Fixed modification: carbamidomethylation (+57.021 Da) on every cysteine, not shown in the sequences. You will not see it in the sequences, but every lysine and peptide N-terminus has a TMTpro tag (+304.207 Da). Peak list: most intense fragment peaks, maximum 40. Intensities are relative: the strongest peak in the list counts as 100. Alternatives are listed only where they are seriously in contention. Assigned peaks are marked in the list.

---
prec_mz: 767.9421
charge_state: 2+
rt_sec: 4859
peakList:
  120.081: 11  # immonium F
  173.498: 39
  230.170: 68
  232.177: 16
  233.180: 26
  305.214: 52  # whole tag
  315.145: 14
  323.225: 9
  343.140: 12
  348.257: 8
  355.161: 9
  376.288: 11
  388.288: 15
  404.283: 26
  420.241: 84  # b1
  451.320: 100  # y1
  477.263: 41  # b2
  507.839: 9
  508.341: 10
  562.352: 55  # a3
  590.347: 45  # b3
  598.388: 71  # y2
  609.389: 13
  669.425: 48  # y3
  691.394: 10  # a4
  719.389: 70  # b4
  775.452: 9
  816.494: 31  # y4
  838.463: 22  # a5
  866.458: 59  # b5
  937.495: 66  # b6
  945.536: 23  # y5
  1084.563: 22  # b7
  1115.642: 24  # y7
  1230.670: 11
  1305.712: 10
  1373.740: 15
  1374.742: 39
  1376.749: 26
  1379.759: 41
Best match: DGIEFAFK (confidence 99%)
Mods: only the fixed ones; Precursor error: +0.5 ppm; Order taken from the database: none

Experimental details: Taxonomy: Rattus norvegicus. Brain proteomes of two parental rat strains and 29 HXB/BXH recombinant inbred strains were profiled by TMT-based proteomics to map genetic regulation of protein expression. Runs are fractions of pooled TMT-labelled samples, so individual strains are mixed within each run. Sample details: material: whole brain. The proteins were cleaved with trypsin. The peptide ions were fragmented by HCD; the mass spectrometer was Orbitrap Fusion.